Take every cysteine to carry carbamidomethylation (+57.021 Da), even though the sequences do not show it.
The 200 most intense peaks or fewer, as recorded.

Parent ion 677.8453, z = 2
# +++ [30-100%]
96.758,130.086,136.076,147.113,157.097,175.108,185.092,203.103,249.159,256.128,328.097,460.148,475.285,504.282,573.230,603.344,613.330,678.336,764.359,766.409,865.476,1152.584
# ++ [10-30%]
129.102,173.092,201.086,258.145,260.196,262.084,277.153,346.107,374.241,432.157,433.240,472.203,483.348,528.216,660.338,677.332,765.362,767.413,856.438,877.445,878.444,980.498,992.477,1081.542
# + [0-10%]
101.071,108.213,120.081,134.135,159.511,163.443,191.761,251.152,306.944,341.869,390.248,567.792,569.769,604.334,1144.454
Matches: {"TTATDVYVASAQK": 0.99}
Precursor error: -1.2 ppm
Bond coverage: 9 of 12
Precursor neutral mass: 1353.676 Da
Explained peaks:
101.071 → immonium Q
129.102 → y1-H2O
130.086 → y1-NH3
136.076 → immonium Y
147.113 → y1
173.092 → TA internal
175.108 → a2
185.092 → b2-H2O
203.103 → b2
256.128 → b3-H2O
258.145 → y2-NH3
433.240 → y4
472.203 → b5-H2O
504.282 → y5
567.792 → y11-H2O(2+)
603.344 → y6
766.409 → y7
767.413 → y7 13C
865.476 → y8
980.498 → y9
1081.542 → y10
1152.584 → y11
Probably co-isolated: ESM[+15.9949]NICETNLK, 2+, precursor 677.80. Ions: y2 260.196, y3 374.241, y4 475.285, y6 764.359, y7 877.445

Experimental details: The biological material was derived from Trichoplax sp. H2. Digestion of the proteins employed trypsin. Spectra were acquired by HCD fragmentation; the instrument was Q Exactive.